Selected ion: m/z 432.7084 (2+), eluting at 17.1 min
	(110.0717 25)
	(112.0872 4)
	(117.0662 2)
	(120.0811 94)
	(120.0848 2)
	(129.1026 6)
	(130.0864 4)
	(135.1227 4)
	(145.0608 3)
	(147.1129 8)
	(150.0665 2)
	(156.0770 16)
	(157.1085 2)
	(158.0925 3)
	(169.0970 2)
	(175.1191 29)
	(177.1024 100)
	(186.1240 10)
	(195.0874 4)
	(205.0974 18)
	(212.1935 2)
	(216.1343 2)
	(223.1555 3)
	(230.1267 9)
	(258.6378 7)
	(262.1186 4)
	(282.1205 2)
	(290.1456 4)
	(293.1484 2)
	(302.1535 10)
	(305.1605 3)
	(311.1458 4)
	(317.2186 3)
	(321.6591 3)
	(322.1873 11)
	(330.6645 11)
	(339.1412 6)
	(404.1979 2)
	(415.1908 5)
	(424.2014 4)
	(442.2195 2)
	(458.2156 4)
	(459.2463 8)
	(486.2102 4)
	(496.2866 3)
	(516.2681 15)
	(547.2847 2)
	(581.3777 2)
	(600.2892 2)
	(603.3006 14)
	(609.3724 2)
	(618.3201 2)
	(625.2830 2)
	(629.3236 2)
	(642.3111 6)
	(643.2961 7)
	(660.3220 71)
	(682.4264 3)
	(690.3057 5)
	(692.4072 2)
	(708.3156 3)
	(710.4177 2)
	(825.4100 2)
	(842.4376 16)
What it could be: {"GFGSGHFR": "confident"}
Modifications: none | Calculated mass: 863.4038 Da | Share of listed intensity explained: 77% | Source protein: Fibronectin (FN1, P02751) | Precursor neutral mass: 863.402 Da
Assignments:
	(110.0717 25) immonium H
	(112.0872 4) immonium R-NH3
	(117.0662 2) GS-CO internal
	(120.0811 94) immonium F
	(120.0848 2) ?
	(129.1026 6) ?
	(130.0864 4) ?
	(135.1227 4) ?
	(145.0608 3) GS internal
	(147.1129 8) ?
	(150.0665 2) ?
	(156.0770 16) ?
	(157.1085 2) y1-H2O
	(158.0925 3) y1-NH3
	(169.0970 2) ?
	(175.1191 29) y1
	(177.1024 100) a2
	(186.1240 10) ?
	(195.0874 4) GH internal
	(205.0974 18) b2
	(212.1935 2) ?
	(216.1343 2) ?
	(223.1555 3) ?
	(230.1267 9) ?
	(258.6378 7) y4++
	(262.1186 4) b3
	(282.1205 2) SGH internal
	(290.1456 4) ?
	(293.1484 2) y5-H2O++
	(302.1535 10) y5++
	(305.1605 3) y2-NH3
	(311.1458 4) ?
	(317.2186 3) ?
	(321.6591 3) y6-H2O++
	(322.1873 11) y2
	(330.6645 11) y6++
	(339.1412 6) GSGH internal
	(404.1979 2) y7++
	(415.1908 5) ?
	(424.2014 4) ?
	(442.2195 2) y3-NH3
	(458.2156 4) ?
	(459.2463 8) y3
	(486.2102 4) ?
	(496.2866 3) ?
	(516.2681 15) y4
	(547.2847 2) ?
	(581.3777 2) ?
	(600.2892 2) ?
	(603.3006 14) y5
	(609.3724 2) ?
	(618.3201 2) ?
	(625.2830 2) ?
	(629.3236 2) ?
	(642.3111 6) y6-H2O
	(643.2961 7) y6-NH3
	(660.3220 71) y6
	(682.4264 3) ?
	(690.3057 5) b7
	(692.4072 2) ?
	(708.3156 3) ?
	(710.4177 2) ?
	(825.4100 2) ?
	(842.4376 16) ?

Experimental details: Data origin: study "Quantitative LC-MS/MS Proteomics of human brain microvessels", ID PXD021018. The sample under study is from Homo sapiens. The sample: material: brain microvessels; extract: tryptic peptides (FASP). Proteins were cut into peptides with trypsin. Fragmentation by HCD; spectra measured on Q Exactive HF.